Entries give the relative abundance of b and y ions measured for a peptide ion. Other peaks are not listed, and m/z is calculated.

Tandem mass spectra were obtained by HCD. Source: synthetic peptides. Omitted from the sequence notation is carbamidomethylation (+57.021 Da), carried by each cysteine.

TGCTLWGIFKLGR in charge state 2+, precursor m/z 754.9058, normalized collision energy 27
- m/z: 175.119 Int.: 13 = y1
- m/z: 232.140 Int.: 19 = y2
- m/z: 319.107 Int.: 13 = b3
- m/z: 345.224 Int.: 17 = y3
- m/z: 420.155 Int.: 7 = b4
- m/z: 473.319 Int.: 13 = y4
- m/z: 488.790 Int.: 4 = y8 2+
- m/z: 533.239 Int.: 23 = b5
- m/z: 545.332 Int.: 8 = y9 2+
- m/z: 595.856 Int.: 11 = y10 2+
- m/z: 620.388 Int.: 29 = y5
- m/z: 675.871 Int.: 26 = y11 2+
- m/z: 704.382 Int.: 8 = y12 2+
- m/z: 719.318 Int.: 11 = b6
- m/z: 733.472 Int.: 4 = y6
- m/z: 776.340 Int.: 4 = b7
- m/z: 790.493 Int.: 99 = y7
- m/z: 889.424 Int.: 10 = b8
- m/z: 976.573 Int.: 100 = y8
- m/z: 1089.657 Int.: 26 = y9
- m/z: 1190.704 Int.: 19 = y10
- m/z: 1334.693 Int.: 4 = b12

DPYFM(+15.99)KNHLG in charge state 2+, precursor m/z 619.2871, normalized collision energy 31
- m/z: 189.123 Int.: 8 = y2
- m/z: 213.087 Int.: 21 = b2
- m/z: 326.182 Int.: 6 = y3
- m/z: 376.150 Int.: 22 = b3
- m/z: 431.716 Int.: 3 = y7 2+
- m/z: 440.225 Int.: 5 = y4
- m/z: 513.247 Int.: 14 = y8 2+
- m/z: 523.219 Int.: 6 = b4
- m/z: 525.229 Int.: 15 = b8 2+
- m/z: 561.774 Int.: 100 = y9 2+
- m/z: 568.320 Int.: 5 = y5
- m/z: 581.771 Int.: 10 = b9 2+
- m/z: 670.254 Int.: 3 = b5
- m/z: 715.356 Int.: 14 = y6
- m/z: 862.424 Int.: 22 = y7
- m/z: 1025.487 Int.: 10 = y8
- m/z: 1049.451 Int.: 4 = b8

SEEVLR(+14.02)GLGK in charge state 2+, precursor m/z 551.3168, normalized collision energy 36
- m/z: 147.113 Int.: 17 = y1
- m/z: 204.134 Int.: 35 = y2
- m/z: 217.082 Int.: 87 = b2
- m/z: 317.218 Int.: 3 = y3
- m/z: 329.224 Int.: 2 = y6 2+
- m/z: 346.124 Int.: 38 = b3
- m/z: 374.240 Int.: 17 = y4
- m/z: 378.758 Int.: 9 = y7 2+
- m/z: 443.279 Int.: 25 = y8 2+
- m/z: 445.193 Int.: 6 = b4
- m/z: 507.801 Int.: 15 = y9 2+
- m/z: 544.357 Int.: 21 = y5
- m/z: 657.441 Int.: 64 = y6
- m/z: 728.394 Int.: 5 = b6
- m/z: 756.509 Int.: 55 = y7
- m/z: 785.415 Int.: 14 = b7
- m/z: 885.552 Int.: 100 = y8
- m/z: 898.499 Int.: 17 = b8
- m/z: 955.521 Int.: 16 = b9
- m/z: 1014.594 Int.: 4 = y9

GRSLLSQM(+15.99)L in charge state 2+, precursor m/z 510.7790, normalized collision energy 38
- m/z: 132.102 Int.: 11 = y1
- m/z: 214.130 Int.: 10 = b2
- m/z: 264.169 Int.: 6 = b5 2+
- m/z: 279.137 Int.: 36 = y2
- m/z: 301.162 Int.: 12 = b3
- m/z: 307.685 Int.: 7 = b6 2+
- m/z: 371.714 Int.: 2 = b7 2+
- m/z: 414.246 Int.: 36 = b4
- m/z: 445.232 Int.: 1 = b8 2+
- m/z: 527.330 Int.: 81 = b5
- m/z: 614.362 Int.: 44 = b6
- m/z: 742.421 Int.: 100 = b7
- m/z: 889.456 Int.: 8 = b8

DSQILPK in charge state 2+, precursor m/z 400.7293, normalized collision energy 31
- m/z: 147.113 Int.: 18 = y1
- m/z: 203.066 Int.: 7 = b2
- m/z: 244.166 Int.: 100 = y2
- m/z: 331.125 Int.: 9 = b3
- m/z: 357.250 Int.: 23 = y3
- m/z: 444.209 Int.: 4 = b4
- m/z: 470.334 Int.: 15 = y4
- m/z: 598.392 Int.: 6 = y5
- m/z: 685.424 Int.: 2 = y6

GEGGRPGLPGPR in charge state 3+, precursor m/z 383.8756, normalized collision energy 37
- m/z: 175.119 Int.: 34 = y1
- m/z: 187.071 Int.: 19 = b2
- m/z: 213.627 Int.: 24 = y4 2+
- m/z: 272.172 Int.: 13 = y2
- m/z: 329.193 Int.: 37 = y3
- m/z: 347.206 Int.: 9 = y7 2+
- m/z: 426.246 Int.: 100 = y4
- m/z: 453.767 Int.: 3 = y9 2+
- m/z: 457.215 Int.: 7 = b5
- m/z: 482.278 Int.: 66 = y10 2+
- m/z: 539.330 Int.: 10 = y5
- m/z: 596.352 Int.: 15 = y6
- m/z: 611.290 Int.: 6 = b7
- m/z: 693.404 Int.: 68 = y7

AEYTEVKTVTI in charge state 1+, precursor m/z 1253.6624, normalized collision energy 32
- m/z: 201.087 Int.: 16 = b2
- m/z: 233.150 Int.: 5 = y2
- m/z: 364.150 Int.: 25 = b3
- m/z: 465.198 Int.: 30 = b4
- m/z: 561.361 Int.: 56 = y5
- m/z: 594.241 Int.: 72 = b5
- m/z: 660.429 Int.: 10 = y6
- m/z: 693.309 Int.: 52 = b6
- m/z: 821.404 Int.: 15 = b7
- m/z: 922.452 Int.: 100 = b8
- m/z: 1021.520 Int.: 39 = b9
- m/z: 1122.568 Int.: 9 = b10

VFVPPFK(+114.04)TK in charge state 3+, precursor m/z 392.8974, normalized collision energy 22
- m/z: 147.113 Int.: 2 = y1
- m/z: 247.144 Int.: 31 = b2
- m/z: 248.160 Int.: 11 = y2
- m/z: 346.213 Int.: 9 = b3
- m/z: 367.713 Int.: 6 = y5 2+
- m/z: 416.240 Int.: 100 = y6 2+
- m/z: 443.265 Int.: 13 = b4
- m/z: 465.774 Int.: 11 = y7 2+
- m/z: 490.298 Int.: 28 = y3
- m/z: 540.318 Int.: 11 = b5
- m/z: 637.367 Int.: 12 = y4
- m/z: 734.420 Int.: 25 = y5
- m/z: 831.472 Int.: 13 = y6

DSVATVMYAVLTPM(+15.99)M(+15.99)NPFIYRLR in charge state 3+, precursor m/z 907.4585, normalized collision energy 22
- m/z: 302.135 Int.: 11 = b3
- m/z: 373.172 Int.: 10 = b4
- m/z: 474.219 Int.: 6 = b5
- m/z: 573.288 Int.: 10 = b6
- m/z: 735.373 Int.: 25 = y11 2+
- m/z: 785.897 Int.: 40 = y12 2+
- m/z: 842.439 Int.: 38 = y13 2+
- m/z: 867.392 Int.: 7 = b8
- m/z: 891.973 Int.: 43 = y14 2+
- m/z: 927.492 Int.: 39 = y15 2+
- m/z: 938.429 Int.: 6 = b9
- m/z: 1009.024 Int.: 57 = y16 2+
- m/z: 1037.497 Int.: 7 = b10
- m/z: 1074.544 Int.: 100 = y17 2+
- m/z: 1124.078 Int.: 41 = y18 2+
- m/z: 1174.602 Int.: 49 = y19 2+
- m/z: 1210.120 Int.: 39 = y20 2+
- m/z: 1259.655 Int.: 6 = y21 2+